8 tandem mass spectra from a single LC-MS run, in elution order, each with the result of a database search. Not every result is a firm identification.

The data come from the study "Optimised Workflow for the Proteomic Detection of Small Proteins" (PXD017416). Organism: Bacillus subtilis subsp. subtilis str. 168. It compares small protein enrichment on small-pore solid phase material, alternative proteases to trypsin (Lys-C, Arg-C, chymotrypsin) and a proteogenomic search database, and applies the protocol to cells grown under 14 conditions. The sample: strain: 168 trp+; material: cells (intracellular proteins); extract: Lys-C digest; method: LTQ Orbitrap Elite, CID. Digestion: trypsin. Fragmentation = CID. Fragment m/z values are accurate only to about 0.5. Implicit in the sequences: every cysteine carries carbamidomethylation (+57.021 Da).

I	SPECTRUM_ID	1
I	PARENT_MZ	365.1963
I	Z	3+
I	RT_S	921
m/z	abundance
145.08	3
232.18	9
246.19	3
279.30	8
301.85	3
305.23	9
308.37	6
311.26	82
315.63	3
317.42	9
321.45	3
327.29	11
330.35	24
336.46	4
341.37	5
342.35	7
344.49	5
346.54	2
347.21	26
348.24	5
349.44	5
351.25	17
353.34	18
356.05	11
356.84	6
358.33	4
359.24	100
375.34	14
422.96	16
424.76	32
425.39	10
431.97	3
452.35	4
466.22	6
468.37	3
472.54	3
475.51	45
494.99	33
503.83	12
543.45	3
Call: SGTVRFVDGR
Posterior probability: 90%
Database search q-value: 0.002
Species: Bacillus subtilis
Observed mass: 1092.567 Da
Assigned peaks:
359.24 prec-H2O+++
475.51 y8++
424.76 y7++
347.21 y3
422.96 b8-H2O++
375.34 y6++
503.83 y9++
327.29 b4-H2O
232.18 y2
317.42 y8+++
246.19 b3
145.08 b2
431.97 b8++

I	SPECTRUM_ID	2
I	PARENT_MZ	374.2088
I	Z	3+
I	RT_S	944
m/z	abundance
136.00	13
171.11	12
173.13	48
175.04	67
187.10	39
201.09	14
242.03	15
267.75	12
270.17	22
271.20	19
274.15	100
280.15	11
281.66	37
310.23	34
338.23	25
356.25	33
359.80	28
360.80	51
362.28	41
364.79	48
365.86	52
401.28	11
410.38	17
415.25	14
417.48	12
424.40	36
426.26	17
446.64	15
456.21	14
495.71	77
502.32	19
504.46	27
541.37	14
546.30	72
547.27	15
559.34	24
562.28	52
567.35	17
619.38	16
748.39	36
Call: no reliable match
Observed mass: 1119.605 Da

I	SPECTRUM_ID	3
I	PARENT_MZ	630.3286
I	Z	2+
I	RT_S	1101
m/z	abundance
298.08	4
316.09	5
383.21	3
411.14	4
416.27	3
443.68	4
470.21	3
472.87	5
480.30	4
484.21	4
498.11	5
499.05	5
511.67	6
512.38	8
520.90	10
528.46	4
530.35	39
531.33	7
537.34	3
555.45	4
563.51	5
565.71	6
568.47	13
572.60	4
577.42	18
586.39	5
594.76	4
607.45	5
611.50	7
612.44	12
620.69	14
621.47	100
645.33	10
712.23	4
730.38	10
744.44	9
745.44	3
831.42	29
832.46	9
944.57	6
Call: EGEISVDPTGKK
Posterior probability: 98%
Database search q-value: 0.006
Species: Bacillus subtilis
Observed mass: 1258.643 Da
Assigned peaks:
621.47 prec-H2O++
530.35 y5
831.42 y8
645.33 y6
730.38 b7
744.44 y7
832.46 y8 isotope
512.38 y5-H2O
531.33 y5 isotope
944.57 y9
472.87 y9++
316.09 b3
411.14 b4-H2O
712.23 b7-H2O
298.08 b3-H2O
537.34 y10++
745.44 y7 isotope

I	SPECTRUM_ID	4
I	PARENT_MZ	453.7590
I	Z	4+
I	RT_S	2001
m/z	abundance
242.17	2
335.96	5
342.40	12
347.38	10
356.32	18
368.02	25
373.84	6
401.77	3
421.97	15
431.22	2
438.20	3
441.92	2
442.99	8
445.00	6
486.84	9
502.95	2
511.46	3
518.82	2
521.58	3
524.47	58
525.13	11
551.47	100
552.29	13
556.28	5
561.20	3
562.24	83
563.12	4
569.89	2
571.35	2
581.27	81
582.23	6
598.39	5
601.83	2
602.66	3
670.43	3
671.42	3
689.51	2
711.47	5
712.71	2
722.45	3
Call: unknown
Observed mass: 1811.007 Da

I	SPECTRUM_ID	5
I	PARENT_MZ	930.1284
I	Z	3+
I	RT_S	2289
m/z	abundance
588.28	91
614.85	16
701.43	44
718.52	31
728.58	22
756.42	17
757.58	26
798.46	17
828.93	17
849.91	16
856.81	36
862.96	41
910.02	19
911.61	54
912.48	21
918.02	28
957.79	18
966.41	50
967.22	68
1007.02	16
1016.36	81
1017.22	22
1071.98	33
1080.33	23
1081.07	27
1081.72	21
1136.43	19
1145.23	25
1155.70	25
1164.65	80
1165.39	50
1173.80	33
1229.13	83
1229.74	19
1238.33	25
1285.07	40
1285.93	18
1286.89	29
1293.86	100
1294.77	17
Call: no confident match
Observed mass: 2787.363 Da

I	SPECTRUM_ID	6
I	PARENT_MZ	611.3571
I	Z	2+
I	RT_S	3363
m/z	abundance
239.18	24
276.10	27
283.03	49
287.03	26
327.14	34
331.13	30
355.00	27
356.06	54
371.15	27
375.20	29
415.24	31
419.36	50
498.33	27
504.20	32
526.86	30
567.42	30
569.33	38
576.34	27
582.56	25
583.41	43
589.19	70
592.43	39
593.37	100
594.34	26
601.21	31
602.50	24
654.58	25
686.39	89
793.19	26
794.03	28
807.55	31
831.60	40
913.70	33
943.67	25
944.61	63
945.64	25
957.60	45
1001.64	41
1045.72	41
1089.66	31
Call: not identified
Observed mass: 1220.700 Da

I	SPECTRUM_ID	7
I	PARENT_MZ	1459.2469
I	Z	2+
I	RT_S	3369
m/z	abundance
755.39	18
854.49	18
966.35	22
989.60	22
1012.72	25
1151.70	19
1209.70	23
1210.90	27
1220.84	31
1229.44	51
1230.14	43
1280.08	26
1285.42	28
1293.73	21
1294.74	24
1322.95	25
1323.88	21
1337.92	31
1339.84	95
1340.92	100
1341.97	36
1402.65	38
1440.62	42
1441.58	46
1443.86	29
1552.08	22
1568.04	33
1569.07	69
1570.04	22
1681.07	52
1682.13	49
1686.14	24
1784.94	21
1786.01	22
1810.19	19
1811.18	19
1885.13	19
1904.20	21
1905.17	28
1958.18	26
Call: no reliable match
Observed mass: 2916.479 Da

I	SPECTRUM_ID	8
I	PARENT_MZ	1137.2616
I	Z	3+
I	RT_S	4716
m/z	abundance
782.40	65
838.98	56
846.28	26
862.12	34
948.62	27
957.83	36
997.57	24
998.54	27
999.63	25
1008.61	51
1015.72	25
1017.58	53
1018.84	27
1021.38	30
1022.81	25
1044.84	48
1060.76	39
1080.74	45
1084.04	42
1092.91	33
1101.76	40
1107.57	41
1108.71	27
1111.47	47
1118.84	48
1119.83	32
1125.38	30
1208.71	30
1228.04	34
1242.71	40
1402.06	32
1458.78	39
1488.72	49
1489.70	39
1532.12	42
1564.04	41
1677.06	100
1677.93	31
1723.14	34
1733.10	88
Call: not identified
Observed mass: 3408.763 Da